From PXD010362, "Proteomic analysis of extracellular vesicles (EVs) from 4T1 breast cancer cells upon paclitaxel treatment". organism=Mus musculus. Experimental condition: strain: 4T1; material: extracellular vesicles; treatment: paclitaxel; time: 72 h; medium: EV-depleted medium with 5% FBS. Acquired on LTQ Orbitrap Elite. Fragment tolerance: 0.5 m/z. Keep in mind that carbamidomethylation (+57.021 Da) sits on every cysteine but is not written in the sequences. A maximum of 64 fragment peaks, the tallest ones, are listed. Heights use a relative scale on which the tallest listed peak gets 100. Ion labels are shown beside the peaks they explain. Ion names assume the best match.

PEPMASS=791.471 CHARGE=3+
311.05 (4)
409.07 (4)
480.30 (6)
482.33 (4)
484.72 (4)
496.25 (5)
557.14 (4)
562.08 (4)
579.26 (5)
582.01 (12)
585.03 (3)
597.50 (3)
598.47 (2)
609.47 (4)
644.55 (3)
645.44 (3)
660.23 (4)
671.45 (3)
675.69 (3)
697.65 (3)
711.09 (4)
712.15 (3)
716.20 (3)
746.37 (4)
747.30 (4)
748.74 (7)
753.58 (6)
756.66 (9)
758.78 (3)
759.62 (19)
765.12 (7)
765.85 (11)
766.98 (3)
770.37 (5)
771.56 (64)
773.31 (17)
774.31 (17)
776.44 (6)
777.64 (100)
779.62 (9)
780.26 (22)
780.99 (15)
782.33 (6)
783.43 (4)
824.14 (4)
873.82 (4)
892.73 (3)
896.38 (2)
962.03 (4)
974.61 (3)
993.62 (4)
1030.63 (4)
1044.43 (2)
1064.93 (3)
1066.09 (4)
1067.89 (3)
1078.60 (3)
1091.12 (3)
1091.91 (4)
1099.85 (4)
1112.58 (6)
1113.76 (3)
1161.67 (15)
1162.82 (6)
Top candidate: no reliable match
Precursor neutral mass: 2371.391 Da